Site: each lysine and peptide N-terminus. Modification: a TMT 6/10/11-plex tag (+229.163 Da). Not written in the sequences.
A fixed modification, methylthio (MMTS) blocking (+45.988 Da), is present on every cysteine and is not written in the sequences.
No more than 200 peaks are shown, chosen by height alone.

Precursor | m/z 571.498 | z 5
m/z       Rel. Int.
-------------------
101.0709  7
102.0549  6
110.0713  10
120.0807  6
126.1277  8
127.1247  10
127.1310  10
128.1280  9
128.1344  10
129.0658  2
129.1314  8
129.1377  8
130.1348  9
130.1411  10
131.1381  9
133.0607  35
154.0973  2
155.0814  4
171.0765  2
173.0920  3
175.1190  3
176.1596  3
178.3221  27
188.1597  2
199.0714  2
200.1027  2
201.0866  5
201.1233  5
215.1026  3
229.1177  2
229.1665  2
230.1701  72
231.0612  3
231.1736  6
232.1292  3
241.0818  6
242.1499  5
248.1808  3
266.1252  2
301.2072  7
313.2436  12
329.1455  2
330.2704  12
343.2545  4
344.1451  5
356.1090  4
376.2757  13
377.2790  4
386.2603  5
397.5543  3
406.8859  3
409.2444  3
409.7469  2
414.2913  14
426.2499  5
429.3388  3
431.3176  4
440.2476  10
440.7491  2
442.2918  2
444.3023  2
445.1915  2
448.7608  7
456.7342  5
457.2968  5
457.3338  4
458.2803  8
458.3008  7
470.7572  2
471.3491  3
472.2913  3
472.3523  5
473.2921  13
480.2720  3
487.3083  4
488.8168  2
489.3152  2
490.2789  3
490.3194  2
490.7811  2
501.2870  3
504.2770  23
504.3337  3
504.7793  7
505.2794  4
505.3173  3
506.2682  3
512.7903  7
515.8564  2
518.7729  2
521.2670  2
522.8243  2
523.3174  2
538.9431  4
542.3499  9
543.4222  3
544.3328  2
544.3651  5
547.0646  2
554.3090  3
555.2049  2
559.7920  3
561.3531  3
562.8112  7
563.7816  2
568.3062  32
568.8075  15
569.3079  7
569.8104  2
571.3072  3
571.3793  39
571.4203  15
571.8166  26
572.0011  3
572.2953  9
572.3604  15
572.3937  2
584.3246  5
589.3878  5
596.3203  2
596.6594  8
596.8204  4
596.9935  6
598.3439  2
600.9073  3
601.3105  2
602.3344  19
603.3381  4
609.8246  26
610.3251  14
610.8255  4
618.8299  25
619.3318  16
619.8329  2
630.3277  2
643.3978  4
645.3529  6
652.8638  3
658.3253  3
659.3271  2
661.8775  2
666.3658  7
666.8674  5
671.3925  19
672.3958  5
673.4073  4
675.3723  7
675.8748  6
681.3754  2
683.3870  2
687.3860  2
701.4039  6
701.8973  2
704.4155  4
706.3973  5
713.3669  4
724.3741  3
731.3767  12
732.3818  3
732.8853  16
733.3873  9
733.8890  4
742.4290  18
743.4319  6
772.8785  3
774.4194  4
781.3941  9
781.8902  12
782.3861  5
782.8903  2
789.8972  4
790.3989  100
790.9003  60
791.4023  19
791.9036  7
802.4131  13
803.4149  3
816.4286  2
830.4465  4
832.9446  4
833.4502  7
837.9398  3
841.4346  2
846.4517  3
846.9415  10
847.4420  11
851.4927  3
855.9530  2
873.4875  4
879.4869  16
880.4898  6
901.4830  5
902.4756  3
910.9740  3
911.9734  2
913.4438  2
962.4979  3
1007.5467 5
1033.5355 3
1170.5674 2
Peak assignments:
101.0709 Imm-Q
102.0549 Imm-E
110.0713 Imm-H
126.1277 reporter
127.1247 reporter
127.1310 reporter
128.1280 reporter
128.1344 reporter
129.1314 reporter
129.1377 reporter
130.1348 reporter
130.1411 reporter
131.1381 reporter
133.0607 y1
173.0920 int(EA-28)
200.1027 int(QA)
201.0866 int(EA)
201.1233 int(LD-28)
215.1026 y2-17
229.1177 int(LD)
230.1701 tag ion
231.0612 int(DD)
231.1736 tag ion isotope
232.1292 y2
242.1499 int(LQ)
266.1252 int(HQ)
301.2072 b1
329.1455 int(QEA)
344.1451 int(LDD)
414.2913 b2
429.3388 int(KV-28)
440.2476 b6^2
440.7491 b6^2 isotope
445.1915 int(TLDD)
457.3338 int(KV)
473.2921 int(DK)
504.2770 b7^2
504.7793 b7^2 isotope
505.2794 b7^2 2nd isotope
542.3499 b3
559.7920 b8-17^2
568.3062 b8^2
568.8075 b8^2 isotope
569.3079 b8^2 2nd isotope
569.8104 b8^2 3rd isotope
571.3793 y3-18
572.3604 int(DKV)
584.3246 int(EDK-18)
589.3878 y3
602.3344 int(EDK)
603.3381 int(EDK) isotope
609.8246 b9-18^2
610.3251 b9-18^2 isotope
610.8255 b9-18^2 2nd isotope
618.8299 b9^2
619.3318 b9^2 isotope
619.8329 b9^2 2nd isotope
643.3978 a4
666.3658 b10-18^2
666.8674 b10-18^2 isotope
671.3925 b4
672.3958 b4 isotope
675.3723 b10^2
675.8748 b10^2 isotope
687.3860 y4-17
701.4039 int(EDKV)
704.4155 y4
724.3741 b11-17^2
731.3767 int(EEDK)
732.3818 int(EEDK) isotope
732.8853 b11^2
733.3873 b11^2 isotope
733.8890 b11^2 2nd isotope
742.4290 b5
743.4319 b5 isotope
781.3941 b12-18^2
781.8902 b12-17^2
782.3861 b12-17^2 isotope
782.8903 b12-17^2 2nd isotope
790.3989 b12^2
790.9003 b12^2 isotope
791.4023 b12^2 2nd isotope
791.9036 b12^2 3rd isotope
816.4286 y5-17
833.4502 y5
837.9398 b13-18^2
846.9415 b13^2
847.4420 b13^2 isotope
851.4927 a6
879.4869 b6
880.4898 b6 isotope
910.9740 b14^2
962.4979 y6
1007.5467 b7
1033.5355 y7
Hits: {"ALQEAHQQTLDDLQAEEDKVN": "99%"}
Calculated monoisotopic mass: 2852.4558 Da
Intensity explained: 69%
Bond coverage: 20 of 20
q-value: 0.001
Neutral mass: 2852.454 Da
Specificity: one end was not made by the enzyme
Order not fixed by the main ion series: none

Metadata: Source species: Mus musculus. The protease used was trypsin. Spectra from Orbitrap Fusion Lumos.